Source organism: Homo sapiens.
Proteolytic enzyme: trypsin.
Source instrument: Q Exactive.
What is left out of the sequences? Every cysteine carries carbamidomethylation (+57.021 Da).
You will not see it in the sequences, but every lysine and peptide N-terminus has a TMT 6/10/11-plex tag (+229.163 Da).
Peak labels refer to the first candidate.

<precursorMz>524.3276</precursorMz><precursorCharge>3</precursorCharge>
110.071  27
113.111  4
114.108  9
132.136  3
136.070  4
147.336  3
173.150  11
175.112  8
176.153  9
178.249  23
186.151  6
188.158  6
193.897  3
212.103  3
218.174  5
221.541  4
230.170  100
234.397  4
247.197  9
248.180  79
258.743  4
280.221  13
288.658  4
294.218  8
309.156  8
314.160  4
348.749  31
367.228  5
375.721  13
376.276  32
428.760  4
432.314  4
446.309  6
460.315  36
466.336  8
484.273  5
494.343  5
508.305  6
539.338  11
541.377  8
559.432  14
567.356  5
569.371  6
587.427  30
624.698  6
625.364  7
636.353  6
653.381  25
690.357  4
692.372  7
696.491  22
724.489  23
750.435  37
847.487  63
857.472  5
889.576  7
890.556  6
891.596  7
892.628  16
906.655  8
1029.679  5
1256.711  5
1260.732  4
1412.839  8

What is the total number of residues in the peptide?
A total of 7 residues.

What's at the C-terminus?
Lysine [K].

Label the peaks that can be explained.
y1 +K (376.276); y2 +Y (539.338); y3 +N (653.381); y4 +P (750.435); y4 2+ (375.721); y5 +P (847.487); b1 +K (587.427); b1 2+ (294.218); b2 +H (724.489); y3-NH3 (636.353); b5-NH3 2+ (508.305); a1 (559.432); a2 (696.491); internal PPN (309.156); imm H (110.071); cleaved tag (230.170)

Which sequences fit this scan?
KHPPNYK
Estimated confidence: very high, 99%

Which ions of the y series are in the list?
y1, y2, y3, y4 and y5.